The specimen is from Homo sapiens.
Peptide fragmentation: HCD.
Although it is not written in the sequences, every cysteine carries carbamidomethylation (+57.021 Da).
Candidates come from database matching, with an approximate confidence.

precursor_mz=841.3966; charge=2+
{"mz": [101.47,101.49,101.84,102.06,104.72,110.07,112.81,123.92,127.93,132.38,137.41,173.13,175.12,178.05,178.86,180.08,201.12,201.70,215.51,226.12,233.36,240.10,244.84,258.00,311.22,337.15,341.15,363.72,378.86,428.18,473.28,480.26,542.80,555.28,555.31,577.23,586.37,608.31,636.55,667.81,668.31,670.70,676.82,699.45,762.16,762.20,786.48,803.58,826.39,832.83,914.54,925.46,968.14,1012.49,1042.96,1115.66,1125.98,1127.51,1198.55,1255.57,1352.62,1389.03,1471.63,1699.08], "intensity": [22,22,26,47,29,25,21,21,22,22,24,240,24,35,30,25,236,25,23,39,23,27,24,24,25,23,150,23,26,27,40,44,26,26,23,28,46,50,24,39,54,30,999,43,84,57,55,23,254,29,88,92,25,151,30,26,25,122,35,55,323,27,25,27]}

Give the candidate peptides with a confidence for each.
SLEPGADSVSMQAFSR, 0.99

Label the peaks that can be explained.
- E immonium, 102.06
- a2, 173.13
- y1, 175.12
- b2, 201.12
- int(PGA), 226.12
- int(PGAD), 341.15
- int(PGADS), 428.18
- y4, 480.26
- b6, 555.28
- y5, 608.31
- y13-H2O++, 667.81
- y13-NH3++, 668.31
- y13++, 676.82
- y7, 826.39
- y8, 925.46
- y9, 1012.49
- y10, 1127.51
- y11, 1198.55
- y12, 1255.57
- y13, 1352.62